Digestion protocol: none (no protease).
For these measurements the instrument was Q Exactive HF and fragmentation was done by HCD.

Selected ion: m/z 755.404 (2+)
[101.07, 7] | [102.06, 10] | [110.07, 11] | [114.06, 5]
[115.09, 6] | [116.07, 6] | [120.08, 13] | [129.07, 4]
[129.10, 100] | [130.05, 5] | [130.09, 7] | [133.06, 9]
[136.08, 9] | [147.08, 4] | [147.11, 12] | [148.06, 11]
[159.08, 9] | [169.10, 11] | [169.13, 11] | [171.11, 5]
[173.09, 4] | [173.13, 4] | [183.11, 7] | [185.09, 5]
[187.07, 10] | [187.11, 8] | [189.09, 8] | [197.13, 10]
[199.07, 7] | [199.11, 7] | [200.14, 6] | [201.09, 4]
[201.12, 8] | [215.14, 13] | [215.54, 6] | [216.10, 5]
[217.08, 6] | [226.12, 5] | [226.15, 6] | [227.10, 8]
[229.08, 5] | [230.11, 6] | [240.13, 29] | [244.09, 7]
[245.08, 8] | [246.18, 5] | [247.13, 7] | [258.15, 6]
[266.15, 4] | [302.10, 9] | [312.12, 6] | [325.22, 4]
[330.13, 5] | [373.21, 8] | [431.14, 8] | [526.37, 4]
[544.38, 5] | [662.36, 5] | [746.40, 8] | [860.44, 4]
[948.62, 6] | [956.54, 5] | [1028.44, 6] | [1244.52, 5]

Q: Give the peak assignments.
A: E immonium = 102.06 | y1-18 = 129.10 | y1-17 = 130.09 | Y immonium = 136.08 | y1 = 147.11 | a2 = 159.08 | b2 = 187.07 | y2 = 246.18 | b3 = 302.10 | b4 = 431.14 | y5 = 544.38 | precursor-18^2 = 746.40 | y8 = 948.62

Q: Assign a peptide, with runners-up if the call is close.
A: DADEMYLKGKLVK (prob. 99%)

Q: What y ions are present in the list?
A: y1, y2, y5 and y8.

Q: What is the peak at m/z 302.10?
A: m/z 302.10 is b3: the first 3 residues (DAD), charge 1+.

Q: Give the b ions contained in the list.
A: b2, b3 and b4.